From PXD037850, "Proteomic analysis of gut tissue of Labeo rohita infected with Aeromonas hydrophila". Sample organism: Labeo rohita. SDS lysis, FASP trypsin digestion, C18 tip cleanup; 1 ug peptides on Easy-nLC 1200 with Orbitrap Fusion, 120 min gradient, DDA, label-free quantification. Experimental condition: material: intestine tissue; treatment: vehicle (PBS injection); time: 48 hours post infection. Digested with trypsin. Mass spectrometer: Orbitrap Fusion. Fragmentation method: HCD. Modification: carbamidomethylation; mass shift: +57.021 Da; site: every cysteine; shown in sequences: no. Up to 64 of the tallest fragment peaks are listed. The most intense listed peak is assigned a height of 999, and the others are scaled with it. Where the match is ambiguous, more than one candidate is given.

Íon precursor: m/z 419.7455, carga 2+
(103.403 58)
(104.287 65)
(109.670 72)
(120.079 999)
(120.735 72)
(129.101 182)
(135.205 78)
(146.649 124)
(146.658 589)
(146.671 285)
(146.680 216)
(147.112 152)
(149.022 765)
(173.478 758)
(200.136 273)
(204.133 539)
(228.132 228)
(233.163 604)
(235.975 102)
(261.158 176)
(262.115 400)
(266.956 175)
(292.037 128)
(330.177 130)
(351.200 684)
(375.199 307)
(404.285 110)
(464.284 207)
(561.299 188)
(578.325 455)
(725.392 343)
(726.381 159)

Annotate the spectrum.
Imm-F = 120.08; y3 = 351.20; a2 = 233.16; y2 = 204.13; y5 = 578.33; internal FN = 262.12; y6 = 725.39; b3 = 375.20; internal NL-28 = 200.14; internal NL = 228.13; y4 = 464.28; y5-17 = 561.30; y1-18 = 129.10; b2 = 261.16; y1 = 147.11

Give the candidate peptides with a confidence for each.
LFNLFGK, 99%

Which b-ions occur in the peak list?
b2 and b3.

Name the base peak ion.
m/z 120.079 is labelled Imm-F, which refers to the immonium ion of phenylalanine.

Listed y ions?
y1, y2, y3, y4, y5 and y6.